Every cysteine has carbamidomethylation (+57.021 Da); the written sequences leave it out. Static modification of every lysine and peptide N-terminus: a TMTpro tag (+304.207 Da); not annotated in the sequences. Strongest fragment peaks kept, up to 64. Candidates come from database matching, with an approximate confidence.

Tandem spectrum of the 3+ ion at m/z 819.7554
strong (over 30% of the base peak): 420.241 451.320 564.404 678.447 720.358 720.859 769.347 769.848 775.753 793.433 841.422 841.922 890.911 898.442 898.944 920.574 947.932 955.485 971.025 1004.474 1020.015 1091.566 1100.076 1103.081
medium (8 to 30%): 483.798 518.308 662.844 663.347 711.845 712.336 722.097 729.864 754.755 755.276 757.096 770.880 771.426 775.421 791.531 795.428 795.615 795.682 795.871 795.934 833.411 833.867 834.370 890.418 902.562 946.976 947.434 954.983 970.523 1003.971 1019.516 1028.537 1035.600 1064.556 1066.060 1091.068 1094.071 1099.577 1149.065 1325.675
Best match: DKNS[Phospho]CEDEINIK
Confidence in the match: almost certain
Formula: C82[13C]21H173N20[15N]6O37PS
Bond coverage: 9 of 11
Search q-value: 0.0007
Protein match: Basal complex transmembrane protein 2 (PF3D7_0704100, C0H4K4)
Taxon: Plasmodium falciparum
Measured neutral mass: 2456.244 Da
Order not fixed by the main ion series: K2-N3, C5-E6
What each peak is:
* 451.320 = y1
* 720.859 = b7-H3PO4 2+ isotope
* 678.447 = y3
* 720.358 = b7-H3PO4 2+
* 920.574 = y5
* 898.944 = b10-H3PO4 2+ isotope
* 841.922 = b9-H3PO4 2+ isotope
* 769.848 = b7 2+ isotope
* 420.241 = b1
* 769.347 = b7 2+
* 564.404 = y2
* 947.932 = b10 2+ isotope
* 898.442 = b10-H3PO4 2+
* 841.422 = b9-H3PO4 2+
* 518.308 = y6 2+
* 791.531 = y4
* 954.983 = b11-H3PO4 2+
* 890.418 = b9 2+
* 1003.971 = b11 2+
* 1035.600 = y6
* 902.562 = y5-H2O
* 483.798 = b3 2+
* 947.434 = b10 2+
* 834.370 = b8 2+ isotope
* 1019.516 = y11 2+
* 833.867 = b8 2+
* 970.523 = y11-H3PO4 2+
* 662.844 = y8 2+

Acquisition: The sample originates from Plasmodium falciparum 3D7. The digest was prepared with trypsin. Instrument: Orbitrap Eclipse, CID.